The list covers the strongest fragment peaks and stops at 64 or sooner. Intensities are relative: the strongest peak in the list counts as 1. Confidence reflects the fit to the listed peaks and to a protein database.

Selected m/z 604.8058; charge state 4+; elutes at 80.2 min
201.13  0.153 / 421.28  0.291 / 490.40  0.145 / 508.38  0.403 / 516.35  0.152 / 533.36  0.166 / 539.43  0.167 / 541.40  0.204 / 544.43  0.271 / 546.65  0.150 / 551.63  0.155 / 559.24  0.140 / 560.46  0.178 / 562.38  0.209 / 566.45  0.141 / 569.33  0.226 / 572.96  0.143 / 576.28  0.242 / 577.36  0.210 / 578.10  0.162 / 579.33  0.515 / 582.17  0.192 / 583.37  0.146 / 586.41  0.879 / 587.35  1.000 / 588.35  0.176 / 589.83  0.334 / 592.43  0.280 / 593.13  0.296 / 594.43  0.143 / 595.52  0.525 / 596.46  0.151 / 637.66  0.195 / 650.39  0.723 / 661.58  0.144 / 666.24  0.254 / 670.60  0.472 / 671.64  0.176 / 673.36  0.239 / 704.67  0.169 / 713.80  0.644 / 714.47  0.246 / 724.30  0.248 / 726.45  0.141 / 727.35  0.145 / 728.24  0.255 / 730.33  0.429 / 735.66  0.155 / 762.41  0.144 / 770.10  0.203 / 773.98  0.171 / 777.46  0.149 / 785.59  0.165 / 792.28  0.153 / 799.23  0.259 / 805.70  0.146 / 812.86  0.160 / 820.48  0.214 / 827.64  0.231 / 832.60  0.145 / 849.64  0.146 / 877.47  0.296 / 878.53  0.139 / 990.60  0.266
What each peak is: y3+ (421.28), y4+ (508.38), y5+ (579.33), y6+ (650.39), y12++ (670.60), y13++ (713.80), y15++ (799.23), b6+ (673.36), b7+ (820.48), b8+ (877.47), b9+ (990.60), b15++ (827.64), y5-NH3+ (562.38), a2+ (201.13), a5+ (516.35), b8+ isotope (878.53)
Likeliest peptide: DISDIEFGISQGIDYIAASFVR
How sure: 99%
Modifications: none | Calculated monoisotopic mass: 2415.1958 Da | Precursor mass error: -0.7 ppm | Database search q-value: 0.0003 | From protein: Pyruvate kinase (pyk, Q180P2) | Residues: 176-197 | Protein's organism: Clostridioides difficile | Order not fixed by the main ion series: D1-E6, Q11-Y15, F20-R22

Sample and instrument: In terms of species, the sample is from Clostridioides difficile 630. Experimental condition: strain: 630Δerm; material: cells; extract: cytosolic protein fraction; medium: brain heart infusion (BHI) complex medium; time: late exponential phase; internal standard: 15N-labelled cells grown on 15N-CDCM. The peptides result from digestion with trypsin. Acquired on LTQ Orbitrap Velos with CID. Fragment m/z values are accurate only to about 0.5.